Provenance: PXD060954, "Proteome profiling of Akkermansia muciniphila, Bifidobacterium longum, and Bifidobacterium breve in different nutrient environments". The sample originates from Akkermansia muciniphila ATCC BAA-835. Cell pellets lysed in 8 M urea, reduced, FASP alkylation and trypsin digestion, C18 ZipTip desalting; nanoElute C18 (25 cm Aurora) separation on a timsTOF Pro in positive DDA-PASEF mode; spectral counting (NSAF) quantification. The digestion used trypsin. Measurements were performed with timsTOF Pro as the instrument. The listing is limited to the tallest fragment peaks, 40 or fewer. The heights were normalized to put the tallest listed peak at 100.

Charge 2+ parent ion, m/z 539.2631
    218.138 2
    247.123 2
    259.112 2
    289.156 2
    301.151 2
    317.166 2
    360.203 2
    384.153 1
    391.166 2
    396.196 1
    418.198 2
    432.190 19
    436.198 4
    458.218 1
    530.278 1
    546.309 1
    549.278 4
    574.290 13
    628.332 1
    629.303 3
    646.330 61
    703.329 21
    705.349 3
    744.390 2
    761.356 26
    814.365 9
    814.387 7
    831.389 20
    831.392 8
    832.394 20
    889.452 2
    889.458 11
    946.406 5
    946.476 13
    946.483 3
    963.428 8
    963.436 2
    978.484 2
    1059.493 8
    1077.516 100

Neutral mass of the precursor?
The neutral mass is 1076.512 Da, from (m/z − 1.00728) × 2.

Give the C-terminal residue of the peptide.
The residue is arginine (R).

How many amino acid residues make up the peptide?
Residues: 9.

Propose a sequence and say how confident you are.
- MGKDPITC(cam)R - very strong, 99%

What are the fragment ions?
y3 at 436.20; y4 at 549.28; y5 at 646.33; y6 at 761.36; y7 at 889.46; y8 at 946.48; b3 at 317.17; b4 at 432.19; y5-H2O at 628.33; y5-NH3 at 629.30; precursor at 1077.52; int. GKD at 301.15

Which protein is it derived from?
Methylmalonyl-CoA carboxytransferase (Amuc_2034, B2UP73), residues 392 to 400.

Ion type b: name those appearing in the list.
b3 and b4.